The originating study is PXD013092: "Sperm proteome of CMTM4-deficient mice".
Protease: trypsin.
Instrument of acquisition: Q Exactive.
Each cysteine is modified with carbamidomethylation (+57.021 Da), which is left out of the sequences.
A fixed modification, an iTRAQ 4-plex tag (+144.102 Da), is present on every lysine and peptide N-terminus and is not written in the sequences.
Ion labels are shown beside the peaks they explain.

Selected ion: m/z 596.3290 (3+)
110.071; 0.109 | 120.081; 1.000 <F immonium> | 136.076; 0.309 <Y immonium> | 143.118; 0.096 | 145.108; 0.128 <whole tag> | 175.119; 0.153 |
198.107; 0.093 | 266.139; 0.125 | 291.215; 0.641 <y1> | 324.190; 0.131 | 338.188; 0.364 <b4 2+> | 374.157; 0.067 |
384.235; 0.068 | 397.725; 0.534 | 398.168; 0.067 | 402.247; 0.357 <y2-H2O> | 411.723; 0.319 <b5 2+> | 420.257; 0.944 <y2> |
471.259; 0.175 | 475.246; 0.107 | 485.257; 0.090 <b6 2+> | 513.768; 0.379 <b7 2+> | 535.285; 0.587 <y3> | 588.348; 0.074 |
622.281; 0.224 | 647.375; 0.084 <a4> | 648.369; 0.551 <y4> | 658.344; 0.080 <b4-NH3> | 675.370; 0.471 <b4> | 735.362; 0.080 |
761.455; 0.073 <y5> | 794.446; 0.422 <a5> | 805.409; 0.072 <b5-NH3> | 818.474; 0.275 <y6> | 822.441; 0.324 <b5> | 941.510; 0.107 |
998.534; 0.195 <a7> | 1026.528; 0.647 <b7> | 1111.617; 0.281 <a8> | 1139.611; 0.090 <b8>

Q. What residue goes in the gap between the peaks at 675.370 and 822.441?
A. The step is 147.071; phenylalanine (F) has residue mass 147.068 and matches it.

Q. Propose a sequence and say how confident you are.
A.
* RPYNFFGILDEK - 0.99

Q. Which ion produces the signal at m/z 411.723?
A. The identity of the m/z 411.723 peak is b5 2+: the first 5 residues (RPYNF), charge 2+.

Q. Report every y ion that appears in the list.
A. y1, y2, y3, y4, y5 and y6.

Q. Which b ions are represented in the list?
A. b4, b5, b6, b7 and b8.